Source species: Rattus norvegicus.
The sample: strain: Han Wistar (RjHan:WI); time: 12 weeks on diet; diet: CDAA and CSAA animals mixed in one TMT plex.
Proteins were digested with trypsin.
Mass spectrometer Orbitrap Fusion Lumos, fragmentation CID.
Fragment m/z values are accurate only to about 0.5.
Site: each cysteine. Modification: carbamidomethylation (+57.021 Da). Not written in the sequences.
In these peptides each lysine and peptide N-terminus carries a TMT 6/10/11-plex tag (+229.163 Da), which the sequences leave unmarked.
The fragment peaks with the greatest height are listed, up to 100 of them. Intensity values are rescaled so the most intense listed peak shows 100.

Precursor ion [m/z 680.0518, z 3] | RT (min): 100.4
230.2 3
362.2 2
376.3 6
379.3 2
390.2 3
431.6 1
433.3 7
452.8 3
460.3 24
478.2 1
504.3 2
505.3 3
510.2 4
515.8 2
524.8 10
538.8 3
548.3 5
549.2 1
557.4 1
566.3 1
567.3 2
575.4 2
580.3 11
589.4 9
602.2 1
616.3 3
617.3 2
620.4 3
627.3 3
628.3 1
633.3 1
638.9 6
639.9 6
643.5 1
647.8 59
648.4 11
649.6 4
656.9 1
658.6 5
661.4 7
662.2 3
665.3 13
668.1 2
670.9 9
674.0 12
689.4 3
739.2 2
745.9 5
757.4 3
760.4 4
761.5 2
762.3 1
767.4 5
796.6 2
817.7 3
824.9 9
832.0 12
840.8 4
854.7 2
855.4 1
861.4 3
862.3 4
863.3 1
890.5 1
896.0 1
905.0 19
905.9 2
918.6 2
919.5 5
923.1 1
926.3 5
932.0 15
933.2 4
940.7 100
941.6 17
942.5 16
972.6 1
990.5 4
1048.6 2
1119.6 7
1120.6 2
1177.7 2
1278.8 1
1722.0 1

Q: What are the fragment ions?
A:
376.3,y1 +K
505.3,y2 +E
919.5,y4 +GK
524.8,y5^2+ +E
1177.7,y6 +E
589.4,y6^2+
689.4,y8^2+ +VT
745.9,y9^2+ +I
824.9,y11^2+ +GT
390.2,b1 +C
548.3,b3 +GT
661.4,b4 +I
760.4,b5 +V
861.4,b6 +T
990.5,b7 +E
1119.6,b8 +E
767.4,b10^2+ +GK
832.0,b11^2+ +E
460.3,y8^3+ or y4^2+
674.0,prec-18^3+
549.2,b3 isotope
761.5,b5 isotope
1120.6,b8 isotope

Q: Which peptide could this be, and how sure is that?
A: CGTIVTEEGKEK, probability 0.99